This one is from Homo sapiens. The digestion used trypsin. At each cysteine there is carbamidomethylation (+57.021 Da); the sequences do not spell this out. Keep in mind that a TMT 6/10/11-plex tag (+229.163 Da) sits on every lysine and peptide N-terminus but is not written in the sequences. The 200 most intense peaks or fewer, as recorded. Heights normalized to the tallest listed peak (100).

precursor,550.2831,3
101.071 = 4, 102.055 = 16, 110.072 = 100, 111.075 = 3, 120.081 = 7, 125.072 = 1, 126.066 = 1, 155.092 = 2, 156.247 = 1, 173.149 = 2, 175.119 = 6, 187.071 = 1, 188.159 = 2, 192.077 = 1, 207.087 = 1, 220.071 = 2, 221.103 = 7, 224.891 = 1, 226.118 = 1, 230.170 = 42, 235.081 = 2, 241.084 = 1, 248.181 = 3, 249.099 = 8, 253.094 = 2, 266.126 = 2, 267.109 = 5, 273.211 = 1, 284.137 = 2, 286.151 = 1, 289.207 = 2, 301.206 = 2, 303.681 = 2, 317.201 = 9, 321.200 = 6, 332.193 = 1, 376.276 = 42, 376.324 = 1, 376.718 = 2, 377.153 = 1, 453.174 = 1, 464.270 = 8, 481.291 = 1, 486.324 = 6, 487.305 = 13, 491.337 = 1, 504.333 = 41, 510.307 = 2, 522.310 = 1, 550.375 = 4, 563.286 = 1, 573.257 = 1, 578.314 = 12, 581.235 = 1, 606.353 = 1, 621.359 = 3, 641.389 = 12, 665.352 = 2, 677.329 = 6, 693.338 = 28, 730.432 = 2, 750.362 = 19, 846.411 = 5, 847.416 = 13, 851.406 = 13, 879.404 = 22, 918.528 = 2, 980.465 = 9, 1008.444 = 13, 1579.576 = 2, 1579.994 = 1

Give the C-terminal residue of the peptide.
K (lysine).

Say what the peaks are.
376.276 (y1), 504.333 (y2), 641.389 (y3), 321.200 (y3++), 317.201 (b1), 464.270 (b2), 578.314 (b3), 693.338 (b4), 750.362 (b5), 879.404 (b6), 1008.444 (b7), 573.257 (b8++), 486.324 (y2-H2O), 487.305 (y2-NH3), 376.718 (y4-H2O++), 289.207 (a1), 851.406 (a6), 187.071 (internal GE), 249.099 (internal EH-H2O), 266.126 (internal HQ), 267.109 (internal EH), 453.174 (internal GEEH), 101.071 (immonium Q), 102.055 (immonium E), 110.072 (immonium H), 120.081 (immonium F), 230.170 (whole tag), 111.075 (immonium H 13C)

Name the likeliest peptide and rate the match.
1. SFNDGEEHQK	firm

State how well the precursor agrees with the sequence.
Error in ppm: +1.0 (calculated m/z 550.2826).

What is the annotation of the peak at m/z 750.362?
You are looking at b5 at m/z 750.362, which corresponds to the first 5 residues (SFNDG), charge 1+.

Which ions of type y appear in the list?
y1, y2 and y3.